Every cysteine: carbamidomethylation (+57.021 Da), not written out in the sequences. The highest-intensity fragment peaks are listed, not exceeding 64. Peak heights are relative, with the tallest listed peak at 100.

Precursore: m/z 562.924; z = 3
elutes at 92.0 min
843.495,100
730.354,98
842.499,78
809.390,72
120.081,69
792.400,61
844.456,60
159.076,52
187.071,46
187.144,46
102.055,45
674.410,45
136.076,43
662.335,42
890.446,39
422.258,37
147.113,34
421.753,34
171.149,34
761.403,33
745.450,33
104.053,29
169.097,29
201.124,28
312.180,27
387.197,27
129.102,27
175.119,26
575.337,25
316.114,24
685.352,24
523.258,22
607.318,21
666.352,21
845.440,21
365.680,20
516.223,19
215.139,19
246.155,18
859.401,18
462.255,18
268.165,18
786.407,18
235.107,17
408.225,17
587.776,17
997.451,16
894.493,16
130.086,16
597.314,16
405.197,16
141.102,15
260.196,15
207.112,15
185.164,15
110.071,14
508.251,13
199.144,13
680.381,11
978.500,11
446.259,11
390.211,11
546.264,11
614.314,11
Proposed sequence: DAEFGGLGMPDVADHR [high]
Molecular formula: C71H107N21O25S
Calculated monoisotopic mass: 1685.7468 Da
Neutral mass: 1685.750 Da
Residues whose order the peaks leave open: D1-A2, F4-L7, G8-M9, P10-D11, V12-D14
Identified fragments:
ion	m/z
y_7	809.390
immonium F	120.081
a_2	159.076
b_2	187.071
immonium E	102.055
immonium M	104.053
y_2	312.180
y_1	175.119
b_3	316.114
y_9	997.451
y_5	597.314
y_7 2+	405.197
immonium H	110.071
Further peaks fit a co-eluting peptide: VVSAEQAIEVSEADLK, 3+, precursor 563.30. Ions: y_1 147.113, b_2 199.144, y_2 260.196, y_4 446.259, b_6 614.314, y_6 662.335, b_7 685.352, y_7 761.403, y_8 890.446

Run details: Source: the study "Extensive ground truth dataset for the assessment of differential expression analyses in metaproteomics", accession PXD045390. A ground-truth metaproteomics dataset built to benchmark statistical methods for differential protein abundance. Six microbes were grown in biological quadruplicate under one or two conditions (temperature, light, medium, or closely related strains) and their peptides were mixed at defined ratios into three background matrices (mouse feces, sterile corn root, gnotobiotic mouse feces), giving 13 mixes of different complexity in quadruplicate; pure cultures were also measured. The digesting enzyme was trypsin. MS instrument: Orbitrap Exploris 480 | fragmentation: HCD.